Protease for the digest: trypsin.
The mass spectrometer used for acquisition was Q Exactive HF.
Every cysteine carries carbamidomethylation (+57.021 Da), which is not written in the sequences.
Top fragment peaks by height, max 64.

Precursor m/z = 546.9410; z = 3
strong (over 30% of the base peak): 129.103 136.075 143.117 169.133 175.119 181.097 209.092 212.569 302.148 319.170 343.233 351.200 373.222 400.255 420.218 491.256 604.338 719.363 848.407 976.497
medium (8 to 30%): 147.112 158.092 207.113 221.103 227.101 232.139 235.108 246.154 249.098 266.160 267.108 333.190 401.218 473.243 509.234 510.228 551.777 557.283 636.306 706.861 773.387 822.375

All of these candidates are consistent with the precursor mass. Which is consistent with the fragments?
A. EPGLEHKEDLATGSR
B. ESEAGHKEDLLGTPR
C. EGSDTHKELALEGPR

EPGLEHKEDLATGSR, choice A.

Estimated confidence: 99%
Annotation: [(175.119, "y_1"), (319.170, "y_3"), (420.218, "y_4"), (491.256, "y_5"), (604.338, "y_6"), (719.363, "y_7"), (848.407, "y_8"), (976.497, "y_9"), (557.283, "y_10^2+"), (706.861, "y_13^2+"), (227.101, "b_2"), (158.092, "y_1-NH3"), (302.148, "y_3-NH3"), (473.243, "y_5-H2O"), (209.092, "b_2-H2O"), (773.387, "b_7-H2O"), (509.234, "b_9-H2O^2+"), (249.098, "EH-H2O internal"), (266.160, "HK internal"), (267.108, "EH internal"), (510.228, "HKED internal")]